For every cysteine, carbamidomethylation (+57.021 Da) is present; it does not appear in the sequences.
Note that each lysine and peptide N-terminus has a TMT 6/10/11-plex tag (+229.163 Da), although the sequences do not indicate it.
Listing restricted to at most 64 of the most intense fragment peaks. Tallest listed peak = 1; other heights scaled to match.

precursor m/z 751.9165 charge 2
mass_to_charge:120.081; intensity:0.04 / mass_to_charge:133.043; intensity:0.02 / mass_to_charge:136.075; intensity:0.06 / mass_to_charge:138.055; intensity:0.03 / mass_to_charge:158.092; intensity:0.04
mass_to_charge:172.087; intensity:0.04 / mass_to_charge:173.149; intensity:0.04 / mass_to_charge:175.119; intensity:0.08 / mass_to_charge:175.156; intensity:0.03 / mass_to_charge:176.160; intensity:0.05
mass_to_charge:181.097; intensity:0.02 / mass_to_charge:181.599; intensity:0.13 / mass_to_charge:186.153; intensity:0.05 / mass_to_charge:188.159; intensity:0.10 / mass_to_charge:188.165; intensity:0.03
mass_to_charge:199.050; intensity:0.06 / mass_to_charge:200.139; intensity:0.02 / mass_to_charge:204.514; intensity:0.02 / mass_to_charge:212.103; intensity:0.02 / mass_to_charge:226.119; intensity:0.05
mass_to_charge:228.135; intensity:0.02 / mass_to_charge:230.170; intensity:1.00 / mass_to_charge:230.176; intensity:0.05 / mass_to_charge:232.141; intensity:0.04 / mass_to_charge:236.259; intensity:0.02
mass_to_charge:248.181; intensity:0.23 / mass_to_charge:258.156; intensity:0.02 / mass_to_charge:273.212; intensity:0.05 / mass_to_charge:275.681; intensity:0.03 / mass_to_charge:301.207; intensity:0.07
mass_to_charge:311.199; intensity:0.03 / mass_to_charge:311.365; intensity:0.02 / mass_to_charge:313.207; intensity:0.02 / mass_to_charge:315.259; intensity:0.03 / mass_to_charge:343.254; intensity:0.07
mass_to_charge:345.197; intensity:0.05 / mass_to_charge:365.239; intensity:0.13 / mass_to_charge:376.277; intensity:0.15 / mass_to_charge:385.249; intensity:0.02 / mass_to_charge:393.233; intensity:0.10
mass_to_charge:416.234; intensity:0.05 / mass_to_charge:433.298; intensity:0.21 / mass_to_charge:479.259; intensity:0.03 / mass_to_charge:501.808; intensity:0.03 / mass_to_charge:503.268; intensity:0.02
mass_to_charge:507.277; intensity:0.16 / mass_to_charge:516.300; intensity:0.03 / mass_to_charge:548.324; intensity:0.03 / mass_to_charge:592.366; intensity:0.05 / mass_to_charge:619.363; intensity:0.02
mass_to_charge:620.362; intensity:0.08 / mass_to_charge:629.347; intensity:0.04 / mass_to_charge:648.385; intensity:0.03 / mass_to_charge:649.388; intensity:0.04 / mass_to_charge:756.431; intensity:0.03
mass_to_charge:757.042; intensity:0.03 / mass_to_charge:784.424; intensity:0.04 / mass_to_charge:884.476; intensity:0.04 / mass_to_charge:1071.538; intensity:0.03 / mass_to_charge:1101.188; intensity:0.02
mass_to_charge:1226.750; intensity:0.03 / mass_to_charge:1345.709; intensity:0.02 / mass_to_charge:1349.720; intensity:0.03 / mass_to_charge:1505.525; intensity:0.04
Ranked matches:
  YNLYTADGK (prob. 99%)
Mods: only the fixed ones | Molecular formula: C63[13C]8H109N13[15N]2O20 | Theoretical neutral mass: 1501.8182 Da | Cleavages seen: 7 of 8 | Protein match: Activating signal cointegrator 1 complex subunit 1 (Ascc1, G3V619) | Position in protein: 381-389 | Stretches of unproven order: Y4-T5
Peak labels: 136.075 imm Y, 230.170 intact tag, 365.239 a(1), 376.277 y(1), 393.233 b(1), 433.298 y(2), 507.277 b(2), 548.324 y(3), 592.366 a(3), 619.363 y(4), 620.362 b(3), 884.476 b(5)

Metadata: Sample source (organism): Rattus norvegicus. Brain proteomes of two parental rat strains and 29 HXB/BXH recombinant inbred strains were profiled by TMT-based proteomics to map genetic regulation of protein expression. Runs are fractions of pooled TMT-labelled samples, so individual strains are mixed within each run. Experimental condition: material: whole brain. The digesting enzyme was trypsin. Instrument used: Orbitrap Fusion. Fragmentation used: HCD.